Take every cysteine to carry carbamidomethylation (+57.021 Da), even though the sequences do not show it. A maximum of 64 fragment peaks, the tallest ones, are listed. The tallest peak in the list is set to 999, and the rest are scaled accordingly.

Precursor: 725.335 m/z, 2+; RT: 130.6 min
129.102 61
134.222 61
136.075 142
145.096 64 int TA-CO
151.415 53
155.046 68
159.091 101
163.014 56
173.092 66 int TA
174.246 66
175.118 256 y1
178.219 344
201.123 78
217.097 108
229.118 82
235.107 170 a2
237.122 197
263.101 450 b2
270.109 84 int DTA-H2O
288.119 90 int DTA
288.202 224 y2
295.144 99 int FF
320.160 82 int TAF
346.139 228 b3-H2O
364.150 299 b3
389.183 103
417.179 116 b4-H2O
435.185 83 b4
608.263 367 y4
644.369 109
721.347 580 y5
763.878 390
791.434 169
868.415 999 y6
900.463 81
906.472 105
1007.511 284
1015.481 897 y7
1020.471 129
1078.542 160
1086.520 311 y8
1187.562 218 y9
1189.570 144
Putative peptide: FDTAFFLCCLR
Probability: 99%
PTMs: only the fixed ones
Chemical formula: C66H96N16O17S2
Calculated mass: 1448.6581 Da
Share of listed intensity explained: 65%
Bonds covered: 8 of 10
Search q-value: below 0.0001
Taxon: Homo sapiens
Neutral mass: 1448.655 Da

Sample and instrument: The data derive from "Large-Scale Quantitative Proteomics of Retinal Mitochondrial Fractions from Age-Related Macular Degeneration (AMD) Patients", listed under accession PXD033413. The sample is from Homo sapiens. Recorded for this sample: material: retinal pigment epithelium, organelle-enriched fraction; clinical group: early AMD (Minnesota Grading System stage 2). The sample was digested using trypsin. Instrument: Orbitrap Fusion Lumos.